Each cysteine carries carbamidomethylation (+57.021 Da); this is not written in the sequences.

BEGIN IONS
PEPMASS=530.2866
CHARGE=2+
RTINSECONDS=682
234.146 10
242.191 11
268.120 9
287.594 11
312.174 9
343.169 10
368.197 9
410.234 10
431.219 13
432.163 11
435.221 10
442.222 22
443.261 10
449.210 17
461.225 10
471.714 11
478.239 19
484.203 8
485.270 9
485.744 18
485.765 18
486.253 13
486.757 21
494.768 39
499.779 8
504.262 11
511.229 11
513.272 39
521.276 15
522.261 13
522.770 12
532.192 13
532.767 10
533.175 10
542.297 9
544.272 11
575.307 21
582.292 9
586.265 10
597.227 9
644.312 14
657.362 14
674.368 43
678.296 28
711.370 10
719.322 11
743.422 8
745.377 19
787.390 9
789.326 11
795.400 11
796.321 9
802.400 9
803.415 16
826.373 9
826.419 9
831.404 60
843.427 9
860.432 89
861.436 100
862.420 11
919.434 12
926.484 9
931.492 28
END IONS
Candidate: AKGEVIDEAK (99%)
Mods: none; Molecular formula: C45H78N12O17; Monoisotopic mass: 1058.5608 Da; Precursor error: -2.0 ppm; Bonds covered: 5 of 9; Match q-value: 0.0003; Observed mass: 1058.559 Da
Marked peaks: y(5) = 575.307, y(6) = 674.368, y(7) = 803.415, y(8) = 860.432, y(9)++ = 494.768, b(5) = 485.270, y(9)-H2O++ = 485.765, y(9)-NH3++ = 486.253, b(4)-H2O = 368.197, p-H2O++ = 521.276

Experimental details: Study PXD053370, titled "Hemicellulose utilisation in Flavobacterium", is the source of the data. organism=Flavobacterium sp. F52. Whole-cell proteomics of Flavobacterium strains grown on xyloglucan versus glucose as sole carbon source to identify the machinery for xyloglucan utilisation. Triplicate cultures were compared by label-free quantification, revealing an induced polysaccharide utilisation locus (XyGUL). Sample conditions: strain: DSM2064 (UW101); material: whole cells; medium: minimal A medium with xyloglucan. Proteins were cut into peptides with trypsin. These spectra were measured on Orbitrap Fusion.